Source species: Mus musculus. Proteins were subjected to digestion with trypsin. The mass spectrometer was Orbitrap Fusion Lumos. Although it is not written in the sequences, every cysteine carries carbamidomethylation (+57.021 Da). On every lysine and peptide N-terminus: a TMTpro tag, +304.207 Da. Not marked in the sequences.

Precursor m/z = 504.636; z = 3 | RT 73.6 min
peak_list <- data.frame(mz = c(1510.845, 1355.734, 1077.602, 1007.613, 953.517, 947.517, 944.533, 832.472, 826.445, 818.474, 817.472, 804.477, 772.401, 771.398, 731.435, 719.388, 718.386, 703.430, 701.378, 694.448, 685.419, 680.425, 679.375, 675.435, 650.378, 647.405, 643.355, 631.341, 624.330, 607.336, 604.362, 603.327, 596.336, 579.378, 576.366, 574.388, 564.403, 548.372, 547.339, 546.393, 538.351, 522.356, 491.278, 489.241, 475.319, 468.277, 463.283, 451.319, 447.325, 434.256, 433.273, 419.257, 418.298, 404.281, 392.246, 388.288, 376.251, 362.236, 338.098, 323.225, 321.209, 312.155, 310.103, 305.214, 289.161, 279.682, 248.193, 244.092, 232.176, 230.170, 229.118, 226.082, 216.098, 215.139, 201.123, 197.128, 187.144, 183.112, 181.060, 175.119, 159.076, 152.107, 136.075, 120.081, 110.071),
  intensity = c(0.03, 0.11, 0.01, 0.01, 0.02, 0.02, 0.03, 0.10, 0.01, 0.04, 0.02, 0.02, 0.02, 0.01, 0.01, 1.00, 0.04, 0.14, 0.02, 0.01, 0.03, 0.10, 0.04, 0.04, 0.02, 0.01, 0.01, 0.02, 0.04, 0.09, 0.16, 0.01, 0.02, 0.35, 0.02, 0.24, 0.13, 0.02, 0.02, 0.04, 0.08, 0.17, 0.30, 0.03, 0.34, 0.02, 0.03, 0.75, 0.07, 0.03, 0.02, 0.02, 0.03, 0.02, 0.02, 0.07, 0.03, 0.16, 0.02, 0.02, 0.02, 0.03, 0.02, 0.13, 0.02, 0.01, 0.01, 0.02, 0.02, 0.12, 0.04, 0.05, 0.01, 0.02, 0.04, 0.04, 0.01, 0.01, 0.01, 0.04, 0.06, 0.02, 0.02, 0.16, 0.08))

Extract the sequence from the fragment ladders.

At charge 3+, a precursor m/z of 504.636 gives a neutral mass of 1510.886 Da.

The y series is read from the C-terminus and starts from water plus a proton (19.018):
y1 451.319: +432.301 = K(+304.21)
y2 522.356: +71.037 = A
y3 579.378: +57.022 = G
y4 680.425: +101.047 = T
Step from the final y ion to the whole peptide (MH+): 831.47 = residues not identified by this step

b ions: N-terminus first, starting mass one proton (1.007):
b1 362.236: +361.229 = G with the terminal +304.21
b2 491.278: +129.042 = E
b3 604.362: +113.084 = L/I
b4 719.388: +115.026 = D
b5 832.472: +113.084 = L/I

The spectrum is assigned to GELDLTGAK, calculated mass 1510.885 Da. These steps cannot tell L from I.

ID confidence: 99%
Peak assignments: 451.319 y1, 522.356 y2, 579.378 y3, 680.425 y4, 362.236 b1, 491.278 b2, 604.362 b3, 719.388 b4, 832.472 b5, 701.378 b4-H2O, 463.283 a2, 576.366 a3, 804.477 a5, 159.076 internal TG, 187.144 internal LT-CO, 197.128 internal LT-H2O, 201.123 internal LD-CO, 215.139 internal LT, 229.118 internal LD, 305.214 intact tag